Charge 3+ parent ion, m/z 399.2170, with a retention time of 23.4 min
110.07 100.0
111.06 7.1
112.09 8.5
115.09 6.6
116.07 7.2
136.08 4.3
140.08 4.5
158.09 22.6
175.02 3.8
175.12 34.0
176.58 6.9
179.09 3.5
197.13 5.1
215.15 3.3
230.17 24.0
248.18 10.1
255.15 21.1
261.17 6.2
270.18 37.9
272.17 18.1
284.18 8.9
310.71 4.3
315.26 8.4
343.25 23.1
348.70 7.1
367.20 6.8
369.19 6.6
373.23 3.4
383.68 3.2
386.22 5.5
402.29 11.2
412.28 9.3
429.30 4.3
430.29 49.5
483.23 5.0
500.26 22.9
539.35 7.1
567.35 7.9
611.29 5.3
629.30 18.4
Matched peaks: y1+ +R = 175.12; y2+ +P = 272.17; y3+ +N = 386.22; y4+ +N = 500.26; y5+ +E = 629.30; y6++ +H = 383.68; b1+ +(tmt)-L = 343.25; b2+ +S = 430.29; b3+ +H = 567.35; b3++ = 284.18; b4++ +E = 348.70; y1-NH3+ = 158.09; y2-NH3+ = 255.15; y3-NH3+ = 369.19; y4-NH3+ = 483.23; y5-H2O+ = 611.29; b2-H2O+ = 412.28; a1+ = 315.26; a2+ = 402.29; a3+ = 539.35; imm H = 110.07; imm R-NH3 = 112.09; intact tag = 230.17
Rank 1: (tmt)-LSHENNPR
P(correct): 0.99
Modified residues: a TMT 6/10/11-plex tag on the N-terminus
Formula: C47[13C]4H83N16[15N]O16
Monoisotopic mass: 1194.6308 Da
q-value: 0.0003
Source protein: Fatty aldehyde dehydrogenase HFD1 (HFD1, Q04458)
Location: 35-42
Neutral mass: 1194.629 Da
Residues the ladder does not order: none

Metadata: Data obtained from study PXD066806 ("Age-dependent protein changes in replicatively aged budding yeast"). organism=Saccharomyces cerevisiae. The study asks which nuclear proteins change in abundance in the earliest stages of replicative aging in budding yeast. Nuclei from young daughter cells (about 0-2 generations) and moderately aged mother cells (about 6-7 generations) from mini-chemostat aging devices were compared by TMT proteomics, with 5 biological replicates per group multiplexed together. Recorded for this sample: strain: BY4743 (diploid); material: isolated nuclei. Digestion protease: trypsin. The mass spectrometer was Q Exactive.